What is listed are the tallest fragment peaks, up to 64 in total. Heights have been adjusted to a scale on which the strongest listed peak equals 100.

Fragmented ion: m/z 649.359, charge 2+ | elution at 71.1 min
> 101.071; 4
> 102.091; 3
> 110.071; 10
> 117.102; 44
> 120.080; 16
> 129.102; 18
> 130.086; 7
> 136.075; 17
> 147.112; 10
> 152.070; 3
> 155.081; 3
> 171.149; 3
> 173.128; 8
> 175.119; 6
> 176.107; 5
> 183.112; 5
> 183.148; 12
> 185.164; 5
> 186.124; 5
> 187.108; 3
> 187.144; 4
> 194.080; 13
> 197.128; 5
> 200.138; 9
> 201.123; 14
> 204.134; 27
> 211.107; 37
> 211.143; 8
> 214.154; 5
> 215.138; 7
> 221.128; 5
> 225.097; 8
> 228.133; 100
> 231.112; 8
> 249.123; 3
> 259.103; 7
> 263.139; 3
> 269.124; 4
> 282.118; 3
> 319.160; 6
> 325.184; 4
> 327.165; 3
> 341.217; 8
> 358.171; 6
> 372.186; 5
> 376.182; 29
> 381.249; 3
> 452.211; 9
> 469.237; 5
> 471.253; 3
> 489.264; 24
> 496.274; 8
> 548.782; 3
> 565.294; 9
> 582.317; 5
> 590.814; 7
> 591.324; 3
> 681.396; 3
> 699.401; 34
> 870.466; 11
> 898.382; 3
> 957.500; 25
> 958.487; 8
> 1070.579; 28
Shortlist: {"VQLSGNPIIGDGK": 0.99}
Formula: C56H96N16O19; Share of listed intensity explained: 68%; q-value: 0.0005; Protein: 1,3-beta-glucan synthase (DASC09_014040, A0AAV5QI67); Protein positions: 1082-1094
Annotated peaks: imm(Q) (101.071) | y1-H2O+ (129.102) | y1-NH3+ (130.086) | y1+ (147.112) | internal-LS-CO (173.128) | internal-LS-H2O (183.112) | internal-PI-CO (183.148) | y2-H2O+ (186.124) | y2-NH3+ (187.108) | a2+ (200.138) | internal-LS (201.123) | y2+ (204.134) | b2-NH3+ (211.107) | internal-PI (211.143) | b2+ (228.133) | internal-SGN (259.103) | internal-GNP (269.124) | y3+ (319.160) | internal-NPI (325.184) | b3+ (341.217) | y4-H2O+ (358.171) | internal-LSGN (372.186) | y4+ (376.182) | internal-PIIG (381.249) | y5-H2O+ (471.253) | y5+ (489.264) | internal-PIIGD (496.274) | y12-H2O++ (590.814) | y7-H2O+ (681.396) | y7+ (699.401) | y9+ (870.466) | y10+ (957.500) | y11+ (1070.579)

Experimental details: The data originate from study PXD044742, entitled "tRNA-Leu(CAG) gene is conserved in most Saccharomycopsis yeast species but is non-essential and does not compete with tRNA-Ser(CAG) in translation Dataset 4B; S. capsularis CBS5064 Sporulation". This sample is of Saccharomycopsis capsularis origin. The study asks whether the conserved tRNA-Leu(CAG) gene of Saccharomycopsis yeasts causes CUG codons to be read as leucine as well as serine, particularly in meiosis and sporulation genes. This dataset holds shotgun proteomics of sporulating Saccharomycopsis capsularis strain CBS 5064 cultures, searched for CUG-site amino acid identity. Recorded for this sample: strain: CBS 5064; material: cells; treatment: sporulation conditions; medium: YM agar; time: 24 days at 25 °C. Enzymatic digestion was performed using trypsin. MS/MS on Q Exactive, fragmentation by HCD.